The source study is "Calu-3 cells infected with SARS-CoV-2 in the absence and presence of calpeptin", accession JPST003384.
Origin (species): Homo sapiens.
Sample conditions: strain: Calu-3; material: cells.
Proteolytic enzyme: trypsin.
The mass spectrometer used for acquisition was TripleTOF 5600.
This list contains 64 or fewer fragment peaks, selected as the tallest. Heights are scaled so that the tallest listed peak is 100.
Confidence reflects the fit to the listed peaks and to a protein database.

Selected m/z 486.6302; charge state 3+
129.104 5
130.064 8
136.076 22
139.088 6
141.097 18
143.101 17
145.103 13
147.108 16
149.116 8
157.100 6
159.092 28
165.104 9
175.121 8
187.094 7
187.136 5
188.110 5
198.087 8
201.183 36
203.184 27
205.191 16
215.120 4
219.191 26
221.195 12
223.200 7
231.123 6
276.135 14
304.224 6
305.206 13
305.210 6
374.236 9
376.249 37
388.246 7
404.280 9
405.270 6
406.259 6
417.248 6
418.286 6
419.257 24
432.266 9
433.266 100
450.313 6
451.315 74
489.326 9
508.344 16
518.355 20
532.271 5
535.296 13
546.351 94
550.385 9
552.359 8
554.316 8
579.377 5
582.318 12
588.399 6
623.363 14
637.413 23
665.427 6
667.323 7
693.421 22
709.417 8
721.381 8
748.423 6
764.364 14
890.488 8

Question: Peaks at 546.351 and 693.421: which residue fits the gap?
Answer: The spacing of 147.070 matches phenylalanine (F), whose residue mass is 147.068.

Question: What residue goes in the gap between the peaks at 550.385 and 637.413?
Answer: The gap equals 87.028 and corresponds to serine (S), which has a residue mass of 87.032.

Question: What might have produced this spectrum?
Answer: [+304.2054]-AGIFQSVK[+304.2054] [fairly high, 90%]

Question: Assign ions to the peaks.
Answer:
| m/z | ion |
|---|---|
| 433.266 | b_2 |
| 546.351 | b_3 |
| 451.315 | y_1 |
| 376.249 | b_1 |
| 637.413 | y_3 |
| 693.421 | b_4 |
| 518.355 | a_3 |
| 374.236 | y_4-H2O++ |
| 550.385 | y_2 |
| 890.488 | b_6-H2O |
| 305.210 | intact tag |
| 665.427 | a_4 |
| 405.270 | a_2 |

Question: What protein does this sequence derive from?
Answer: Cytochrome c oxidase subunit 6C (COX6C, P09669), residues 68 to 75.

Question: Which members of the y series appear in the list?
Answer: y1, y2 and y3.

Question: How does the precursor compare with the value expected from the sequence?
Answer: Error -12.0 ppm vs. calculated m/z 486.6361.